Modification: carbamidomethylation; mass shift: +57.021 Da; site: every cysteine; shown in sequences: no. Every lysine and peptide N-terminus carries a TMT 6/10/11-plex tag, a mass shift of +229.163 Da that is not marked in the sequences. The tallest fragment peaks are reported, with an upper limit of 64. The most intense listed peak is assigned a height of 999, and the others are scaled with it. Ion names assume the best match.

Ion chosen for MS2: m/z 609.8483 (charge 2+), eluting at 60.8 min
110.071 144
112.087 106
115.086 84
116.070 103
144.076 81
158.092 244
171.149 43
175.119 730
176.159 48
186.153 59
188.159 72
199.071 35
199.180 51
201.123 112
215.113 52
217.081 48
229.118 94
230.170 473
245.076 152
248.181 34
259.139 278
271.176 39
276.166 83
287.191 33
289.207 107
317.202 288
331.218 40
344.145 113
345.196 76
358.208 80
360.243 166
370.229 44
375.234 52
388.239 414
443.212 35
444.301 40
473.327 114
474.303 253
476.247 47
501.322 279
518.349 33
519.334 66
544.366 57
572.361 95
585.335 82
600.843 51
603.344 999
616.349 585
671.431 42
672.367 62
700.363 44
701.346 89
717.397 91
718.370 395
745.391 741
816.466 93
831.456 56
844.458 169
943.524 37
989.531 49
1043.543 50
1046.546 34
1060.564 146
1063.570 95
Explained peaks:
112.087  imm(R-NH3)
158.092  y1-NH3
175.119  y1
201.123  int(VT)
217.081  int(N[Deamidated]E-CO)
229.118  int(IN[Deamidated])
230.170  intact tag
245.076  int(N[Deamidated]E)
259.139  y2-NH3
276.166  y2
289.207  a1
317.202  b1
344.145  int(N[Deamidated]EV)
358.208  y3-NH3
360.243  a2
370.229  b2-H2O
375.234  y3
388.239  b2
443.212  int(N[Deamidated]EVV)
473.327  a3
474.303  y4
501.322  b3
585.335  y5-H2O
600.843  precursor-H2O 2+
603.344  y5
616.349  b4
700.363  y6-H2O
701.346  y6-NH3
717.397  a5
718.370  y6
745.391  b5
816.466  a6
831.456  y7
844.458  b6
943.524  b7
Sequence: SAIN[Deamidated]EVVTR (confident, 99%)
PTMs: deamidation on N4; Chemical formula: C49[13C]4H92N13[15N]O18; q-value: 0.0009; Protein match: Large ribosomal subunit protein eL31 (RPL31, P62899); Position in protein: 15-23; Species: Homo sapiens; Order not shown by the fragments: none

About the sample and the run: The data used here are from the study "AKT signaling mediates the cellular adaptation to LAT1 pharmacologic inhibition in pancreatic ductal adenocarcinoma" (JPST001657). Species sampled: Homo sapiens. Proteolysis: trypsin. Instrument = Q Exactive.